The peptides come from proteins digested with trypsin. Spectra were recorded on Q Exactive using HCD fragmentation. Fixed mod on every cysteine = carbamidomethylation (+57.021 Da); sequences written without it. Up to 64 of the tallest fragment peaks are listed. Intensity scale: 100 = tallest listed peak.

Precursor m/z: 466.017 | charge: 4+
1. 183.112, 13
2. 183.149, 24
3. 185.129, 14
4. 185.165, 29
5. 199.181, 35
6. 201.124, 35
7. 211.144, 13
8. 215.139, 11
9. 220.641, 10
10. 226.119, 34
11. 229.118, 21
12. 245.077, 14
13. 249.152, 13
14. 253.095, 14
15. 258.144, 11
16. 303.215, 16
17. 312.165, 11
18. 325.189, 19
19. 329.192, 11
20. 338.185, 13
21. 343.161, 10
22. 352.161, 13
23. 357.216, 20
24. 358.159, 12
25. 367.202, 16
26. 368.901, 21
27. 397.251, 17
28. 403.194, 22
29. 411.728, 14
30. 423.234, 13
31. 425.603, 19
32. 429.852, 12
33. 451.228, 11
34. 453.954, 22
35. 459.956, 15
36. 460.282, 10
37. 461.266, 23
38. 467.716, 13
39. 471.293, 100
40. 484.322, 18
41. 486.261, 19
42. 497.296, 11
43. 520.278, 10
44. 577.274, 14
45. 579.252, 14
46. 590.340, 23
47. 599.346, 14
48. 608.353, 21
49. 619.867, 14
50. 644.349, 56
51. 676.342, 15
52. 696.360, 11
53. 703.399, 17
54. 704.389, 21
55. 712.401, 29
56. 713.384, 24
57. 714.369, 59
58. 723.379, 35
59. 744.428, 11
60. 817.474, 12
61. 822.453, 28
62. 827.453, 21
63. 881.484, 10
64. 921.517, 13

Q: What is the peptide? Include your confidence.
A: KLDELDLIVVDHPQVK
Chance of being right: 0.99

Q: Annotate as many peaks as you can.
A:
325.189,int PQV
352.161,int VDH
357.216,b3
358.159,int LDE
411.728,y7^2
451.228,int VVDH
461.266,y8^2
471.293,y4
486.261,b4
599.346,b5
608.353,y5
696.360,b6-H2O
714.369,b6
723.379,y6
822.453,y7
827.453,b7
921.517,y8

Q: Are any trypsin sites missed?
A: Number missed: 1, directly after K1.